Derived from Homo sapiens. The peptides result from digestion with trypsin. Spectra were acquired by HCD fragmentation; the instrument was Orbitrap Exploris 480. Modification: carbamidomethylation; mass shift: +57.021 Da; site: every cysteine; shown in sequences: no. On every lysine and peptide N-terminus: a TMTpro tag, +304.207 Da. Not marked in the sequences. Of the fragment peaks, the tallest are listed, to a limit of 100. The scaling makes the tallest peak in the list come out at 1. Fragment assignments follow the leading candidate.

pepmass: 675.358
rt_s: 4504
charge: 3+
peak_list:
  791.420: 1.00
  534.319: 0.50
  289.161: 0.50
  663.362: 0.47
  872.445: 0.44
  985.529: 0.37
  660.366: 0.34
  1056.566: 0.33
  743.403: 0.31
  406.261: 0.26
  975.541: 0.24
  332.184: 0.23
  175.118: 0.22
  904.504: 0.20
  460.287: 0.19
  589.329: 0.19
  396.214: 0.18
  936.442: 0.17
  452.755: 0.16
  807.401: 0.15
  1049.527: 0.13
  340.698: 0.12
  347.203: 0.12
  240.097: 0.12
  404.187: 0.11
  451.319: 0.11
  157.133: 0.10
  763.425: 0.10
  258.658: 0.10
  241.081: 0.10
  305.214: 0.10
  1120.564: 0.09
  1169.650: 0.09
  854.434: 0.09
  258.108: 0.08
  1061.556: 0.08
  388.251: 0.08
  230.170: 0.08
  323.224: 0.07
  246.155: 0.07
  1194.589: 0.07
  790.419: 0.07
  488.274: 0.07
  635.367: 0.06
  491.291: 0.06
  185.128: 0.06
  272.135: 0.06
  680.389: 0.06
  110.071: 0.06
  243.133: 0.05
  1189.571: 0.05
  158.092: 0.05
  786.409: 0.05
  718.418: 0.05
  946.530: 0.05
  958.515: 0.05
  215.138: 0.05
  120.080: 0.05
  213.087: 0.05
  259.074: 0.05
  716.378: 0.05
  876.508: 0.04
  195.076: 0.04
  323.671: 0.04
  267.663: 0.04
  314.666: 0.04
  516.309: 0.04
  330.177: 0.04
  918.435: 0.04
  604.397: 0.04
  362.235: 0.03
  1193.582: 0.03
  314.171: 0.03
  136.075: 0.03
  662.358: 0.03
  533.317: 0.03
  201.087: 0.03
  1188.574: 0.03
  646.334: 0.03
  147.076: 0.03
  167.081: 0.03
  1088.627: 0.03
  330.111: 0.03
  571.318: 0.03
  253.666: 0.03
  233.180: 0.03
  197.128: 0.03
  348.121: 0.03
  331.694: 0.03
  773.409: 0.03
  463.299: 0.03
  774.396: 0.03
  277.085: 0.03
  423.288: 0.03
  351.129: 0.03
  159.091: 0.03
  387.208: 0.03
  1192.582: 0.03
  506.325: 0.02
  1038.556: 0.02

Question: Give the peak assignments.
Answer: {"175.12": "y1", "246.16": "y2", "347.20": "y3", "460.29": "y4", "589.33": "y5", "660.37": "y6", "807.40": "y7", "936.44": "y8", "1049.53": "y9", "1120.56": "y10", "406.26": "b1", "534.32": "b2", "663.36": "b3", "791.42": "b4", "904.50": "b5", "975.54": "b6", "1088.63": "b7", "158.09": "y1-NH3", "330.18": "y3-NH3", "571.32": "y5-H2O", "743.40": "y7-CH4SO", "872.45": "y8-CH4SO", "918.44": "y8-H2O", "985.53": "y9-CH4SO", "1056.57": "y10-CH4SO", "1169.65": "y11-CH4SO", "516.31": "b2-H2O", "646.33": "b3-NH3", "773.41": "b4-H2O", "774.40": "b4-NH3", "958.52": "b6-NH3", "506.33": "a2", "635.37": "a3", "763.43": "a4", "876.51": "a5", "157.13": "int(LA-CO)", "185.13": "int(LA)", "197.13": "int(LT-H2O)", "201.09": "int(AE)", "215.14": "int(LT)", "240.10": "int(QE-H2O)", "243.13": "int(LE)", "258.11": "int(QE)", "259.07": "int(EM(+15.99)-H2O)", "277.09": "int(EM(+15.99))", "314.17": "int(ALE)", "330.11": "int(EM(+15.99)A-H2O)", "348.12": "int(EM(+15.99)A)", "305.21": "intact tag"}

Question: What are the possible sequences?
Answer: TQEQLALEM(+15.99)AELTAR
Certainty: 99%

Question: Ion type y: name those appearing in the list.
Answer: y1, y2, y3, y4, y5, y6, y7, y8, y9 and y10.

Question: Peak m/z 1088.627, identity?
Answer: That peak, m/z 1088.627, is b7: the first 7 residues (TQEQLAL), charge 1+.

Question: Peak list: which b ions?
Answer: b1, b2, b3, b4, b5, b6 and b7.